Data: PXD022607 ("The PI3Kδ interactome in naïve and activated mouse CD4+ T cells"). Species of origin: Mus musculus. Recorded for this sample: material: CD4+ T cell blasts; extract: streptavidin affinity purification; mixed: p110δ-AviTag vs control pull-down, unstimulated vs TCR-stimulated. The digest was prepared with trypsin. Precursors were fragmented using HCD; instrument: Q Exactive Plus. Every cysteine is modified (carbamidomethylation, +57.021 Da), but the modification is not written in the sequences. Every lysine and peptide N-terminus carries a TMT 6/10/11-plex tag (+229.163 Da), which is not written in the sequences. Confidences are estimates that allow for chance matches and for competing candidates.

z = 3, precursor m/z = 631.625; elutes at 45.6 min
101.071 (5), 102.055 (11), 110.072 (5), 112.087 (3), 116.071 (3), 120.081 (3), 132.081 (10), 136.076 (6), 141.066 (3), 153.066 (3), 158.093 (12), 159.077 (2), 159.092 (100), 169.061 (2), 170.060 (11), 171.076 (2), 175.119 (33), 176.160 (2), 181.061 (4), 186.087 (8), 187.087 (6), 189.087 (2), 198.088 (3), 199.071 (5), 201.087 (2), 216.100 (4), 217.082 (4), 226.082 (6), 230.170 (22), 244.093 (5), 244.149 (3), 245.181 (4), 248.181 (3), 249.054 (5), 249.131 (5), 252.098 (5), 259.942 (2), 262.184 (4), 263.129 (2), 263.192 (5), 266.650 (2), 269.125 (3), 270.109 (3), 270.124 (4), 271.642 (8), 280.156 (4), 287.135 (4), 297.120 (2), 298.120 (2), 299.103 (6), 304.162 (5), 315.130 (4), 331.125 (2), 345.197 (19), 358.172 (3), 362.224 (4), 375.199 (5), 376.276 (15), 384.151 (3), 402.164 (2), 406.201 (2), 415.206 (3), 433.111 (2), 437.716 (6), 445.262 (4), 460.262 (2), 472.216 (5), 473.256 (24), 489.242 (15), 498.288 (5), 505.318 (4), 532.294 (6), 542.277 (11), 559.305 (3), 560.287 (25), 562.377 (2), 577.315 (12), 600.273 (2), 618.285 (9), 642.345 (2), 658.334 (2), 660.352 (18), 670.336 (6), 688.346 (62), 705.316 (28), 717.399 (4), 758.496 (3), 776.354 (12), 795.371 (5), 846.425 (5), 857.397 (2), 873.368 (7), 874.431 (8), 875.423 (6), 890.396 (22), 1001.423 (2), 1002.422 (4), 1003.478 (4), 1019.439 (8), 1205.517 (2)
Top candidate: DQSQWENASENAER (almost certain, 99%)
Modified residues: only the fixed ones
Elemental formula: C74[13C]4H118N23[15N]O31
Theoretical neutral mass: 1891.8499 Da
Bond coverage: 13 of 13
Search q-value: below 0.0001
Organism: Mus musculus
Order not fixed by the main ion series: none
Peaks accounted for: 175.12: y1; 304.16: y2; 375.20: y3; 489.24: y4; 618.29: y5; 705.32: y6; 776.35: y7; 890.40: y8; 1019.44: y9; 1205.52: y10; 345.20: b1; 473.26: b2; 560.29: b3; 688.35: b4; 874.43: b5; 158.09: y1-NH3; 287.14: y2-NH3; 358.17: y3-NH3; 472.22: y4-NH3; 600.27: y5-H2O; 873.37: y8-NH3; 1001.42: y9-H2O; 1002.42: y9-NH3; 542.28: b3-H2O; 670.34: b4-H2O; 857.40: b5-NH3; 445.26: a2; 532.29: a3; 660.35: a4; 846.43: a5; 141.07: internal AS-H2O; 159.08: internal AS; 186.09: internal NA; 189.09: internal SE-CO; 199.07: internal SE-H2O; 201.09: internal AE; 217.08: internal SE; 226.08: internal EN-H2O; 244.09: internal EN; 297.12: internal ENA-H2O; 315.13: internal ENA; 331.13: internal SEN; 402.16: internal ENAS; 101.07: Imm-Q; 102.06: Imm-E; 112.09: Imm-R-NH3; 159.09: Imm-W; 230.17: tag ion